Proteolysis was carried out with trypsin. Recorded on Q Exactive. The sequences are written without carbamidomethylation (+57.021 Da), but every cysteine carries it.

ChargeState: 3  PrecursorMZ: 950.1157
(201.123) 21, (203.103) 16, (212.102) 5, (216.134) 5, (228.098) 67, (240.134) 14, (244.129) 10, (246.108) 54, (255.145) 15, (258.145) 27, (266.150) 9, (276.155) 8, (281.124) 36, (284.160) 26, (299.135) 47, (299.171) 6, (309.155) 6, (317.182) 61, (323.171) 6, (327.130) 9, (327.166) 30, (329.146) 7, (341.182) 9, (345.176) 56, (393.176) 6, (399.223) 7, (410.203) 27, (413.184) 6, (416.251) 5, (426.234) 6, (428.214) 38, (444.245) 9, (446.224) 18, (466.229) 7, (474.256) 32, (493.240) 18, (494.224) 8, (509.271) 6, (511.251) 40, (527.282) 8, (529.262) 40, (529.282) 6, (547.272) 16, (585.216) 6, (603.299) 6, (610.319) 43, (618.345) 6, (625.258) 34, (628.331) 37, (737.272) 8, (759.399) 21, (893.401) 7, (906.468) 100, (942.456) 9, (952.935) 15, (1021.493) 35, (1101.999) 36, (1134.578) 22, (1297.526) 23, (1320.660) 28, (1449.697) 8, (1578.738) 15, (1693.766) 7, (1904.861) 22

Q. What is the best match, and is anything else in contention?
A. TSGVTTVPSNPNDEEWIDFREPTEK
P(correct): 0.99

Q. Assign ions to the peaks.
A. 276.16: y2, 474.26: y4, 603.30: y5, 759.40: y6, 906.47: y7, 1021.49: y8, 511.25: y8(2+), 1134.58: y9, 1320.66: y10, 1449.70: y11, 1578.74: y12, 1693.77: y13, 1904.86: y15, 952.94: y15(2+), 1102.00: y18(2+), 246.11: b3, 345.18: b4, 446.22: b5, 547.27: b6, 258.15: y2-18, 228.10: b3-18, 327.17: b4-18, 428.21: b5-18, 529.26: b6-18, 628.33: b7-18, 317.18: a4, 201.12: int. VT, 203.10: int. TT, 212.10: int. NP, 244.13: int. SGV, 266.15: int. VPS-18, 281.12: int. PSN-18, 284.16: int. VPS, 299.14: int. PSN, 327.13: int. PND, 399.22: int. TTVP, 585.22: int. PNDEE, 625.26: int. PSNPND

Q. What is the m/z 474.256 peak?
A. m/z 474.256 is identified as y4, representing the last 4 residues (PTEK), charge 1+.